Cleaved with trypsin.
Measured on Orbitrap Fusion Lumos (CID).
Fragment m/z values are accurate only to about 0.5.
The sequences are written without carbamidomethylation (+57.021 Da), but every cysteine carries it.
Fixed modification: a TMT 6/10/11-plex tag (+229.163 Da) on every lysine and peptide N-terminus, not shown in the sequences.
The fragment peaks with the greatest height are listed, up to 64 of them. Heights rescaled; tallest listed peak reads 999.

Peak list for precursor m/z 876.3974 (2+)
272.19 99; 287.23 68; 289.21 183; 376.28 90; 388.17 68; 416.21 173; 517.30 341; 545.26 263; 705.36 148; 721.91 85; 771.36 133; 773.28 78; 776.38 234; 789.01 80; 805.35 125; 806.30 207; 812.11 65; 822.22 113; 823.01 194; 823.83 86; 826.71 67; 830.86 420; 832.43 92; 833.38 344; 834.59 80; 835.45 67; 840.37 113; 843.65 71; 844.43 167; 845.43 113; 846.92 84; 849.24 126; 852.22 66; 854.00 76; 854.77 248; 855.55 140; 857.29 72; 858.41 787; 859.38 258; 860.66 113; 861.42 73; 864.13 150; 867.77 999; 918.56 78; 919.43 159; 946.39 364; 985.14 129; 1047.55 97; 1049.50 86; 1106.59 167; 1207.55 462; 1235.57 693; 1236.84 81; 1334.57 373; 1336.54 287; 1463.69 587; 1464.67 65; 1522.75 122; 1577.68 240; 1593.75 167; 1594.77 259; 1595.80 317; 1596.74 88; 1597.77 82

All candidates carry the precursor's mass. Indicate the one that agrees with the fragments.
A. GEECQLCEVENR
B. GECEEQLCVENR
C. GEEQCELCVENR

A
Series b and y, matched ions: 18 for A, 13 for B and 13 for C.

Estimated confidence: high, 99%
Explained peaks: y2-NH3+ at 272.19, b1+ at 287.23, y2+ at 289.21, a2+ at 388.17, b2+ at 416.21, y4+ or a3+ at 517.30, b3+ at 545.26, b4+ at 705.36, a5+ at 805.35, y6+ at 806.30, b5+ at 833.38, parent-H2O++ at 867.77, a6+ at 918.56, y7+ at 919.43, b6+ at 946.39, y8+ at 1047.55, b7+ at 1106.59, y9+ at 1207.55, b8+ at 1235.57, b9+ at 1334.57, y10+ at 1336.54, b10+ at 1463.69, b10+ isotope at 1464.67, b11+ at 1577.68